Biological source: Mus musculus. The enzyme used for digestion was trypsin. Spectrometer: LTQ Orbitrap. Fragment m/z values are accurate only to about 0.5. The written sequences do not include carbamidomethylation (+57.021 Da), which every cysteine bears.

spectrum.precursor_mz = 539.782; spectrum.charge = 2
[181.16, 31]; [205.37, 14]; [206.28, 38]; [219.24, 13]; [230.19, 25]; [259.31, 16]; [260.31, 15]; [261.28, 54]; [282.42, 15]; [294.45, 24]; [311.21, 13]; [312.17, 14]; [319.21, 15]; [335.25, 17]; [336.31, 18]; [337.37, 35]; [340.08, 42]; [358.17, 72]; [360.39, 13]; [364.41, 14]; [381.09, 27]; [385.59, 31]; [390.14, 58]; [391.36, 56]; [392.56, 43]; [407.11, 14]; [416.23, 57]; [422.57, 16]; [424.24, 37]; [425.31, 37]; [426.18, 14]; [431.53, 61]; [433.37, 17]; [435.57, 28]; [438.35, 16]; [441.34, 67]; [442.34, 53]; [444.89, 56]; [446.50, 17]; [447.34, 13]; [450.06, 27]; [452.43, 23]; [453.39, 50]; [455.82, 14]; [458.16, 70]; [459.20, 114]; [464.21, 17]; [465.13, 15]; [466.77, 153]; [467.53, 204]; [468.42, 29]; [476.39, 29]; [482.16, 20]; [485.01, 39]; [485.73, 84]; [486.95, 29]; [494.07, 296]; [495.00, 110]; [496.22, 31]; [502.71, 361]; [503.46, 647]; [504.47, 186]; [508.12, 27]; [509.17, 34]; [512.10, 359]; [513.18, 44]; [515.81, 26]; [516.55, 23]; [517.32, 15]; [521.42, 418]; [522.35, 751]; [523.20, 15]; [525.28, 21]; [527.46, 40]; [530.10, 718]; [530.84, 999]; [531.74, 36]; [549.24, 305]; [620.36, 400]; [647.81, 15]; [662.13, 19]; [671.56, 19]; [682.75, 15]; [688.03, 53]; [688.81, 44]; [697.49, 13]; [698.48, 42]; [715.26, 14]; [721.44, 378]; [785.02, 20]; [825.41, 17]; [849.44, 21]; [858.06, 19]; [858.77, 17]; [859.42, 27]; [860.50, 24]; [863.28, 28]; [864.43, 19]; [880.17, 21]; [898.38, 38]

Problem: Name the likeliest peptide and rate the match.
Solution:
1. DGGQTAPASIR(+6): high

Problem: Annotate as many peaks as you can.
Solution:
y1 181.16
b4-H2O 340.08
b4 358.17
y4 452.43
b5 459.20
prec-H2O^2 530.84
y5 549.24
y6 620.36
y7 721.44
y8 849.44
b10 898.38

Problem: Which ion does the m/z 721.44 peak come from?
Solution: The ion y7 accounts for m/z 721.44: the last 7 residues (TAPASIR), charge 1+.